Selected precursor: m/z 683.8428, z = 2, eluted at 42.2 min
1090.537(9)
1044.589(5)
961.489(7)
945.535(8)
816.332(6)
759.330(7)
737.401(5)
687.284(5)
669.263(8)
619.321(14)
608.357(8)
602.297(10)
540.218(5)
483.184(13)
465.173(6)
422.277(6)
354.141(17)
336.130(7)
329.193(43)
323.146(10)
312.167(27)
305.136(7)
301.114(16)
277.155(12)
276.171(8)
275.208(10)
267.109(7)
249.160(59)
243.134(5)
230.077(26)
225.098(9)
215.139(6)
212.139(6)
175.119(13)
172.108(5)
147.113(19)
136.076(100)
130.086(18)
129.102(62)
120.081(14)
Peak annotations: 147.113 is y1; 275.208 is y2; 422.277 is y3; 608.357 is y4; 737.401 is y5; 961.489 is y7; 1090.537 is y8; 277.155 is b2; 759.330 is b6; 129.102 is y1-H2O; 130.086 is y1-NH3; 249.160 is a2; 215.139 is int LE-CO; 225.098 is int SH; 243.134 is int LE; 267.109 is int HE; 276.171 is int FK; 336.130 is int ESH-H2O; 354.141 is int ESH; 483.184 is int ESHE; 540.218 is int SHEW; 120.081 is imm. F; 136.076 is imm. Y
First choice: YLESHEWFKK
Probability correct: 99%
Not ruled out: none
PTMs: none | Elemental formula: C66H91N15O17 | Monoisotopic mass: 1365.6717 Da | Intensity explained: 66% | Bonds covered: 7 of 9 | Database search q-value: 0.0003 | Residues the ladder does not order: Y1-L2, S4-H5

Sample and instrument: The sample originates from Treponema denticola ATCC 35405. Conditions of this sample: strain: ATCC 35405. Protease used: trypsin. Instrument: Q Exactive; fragmentation: HCD.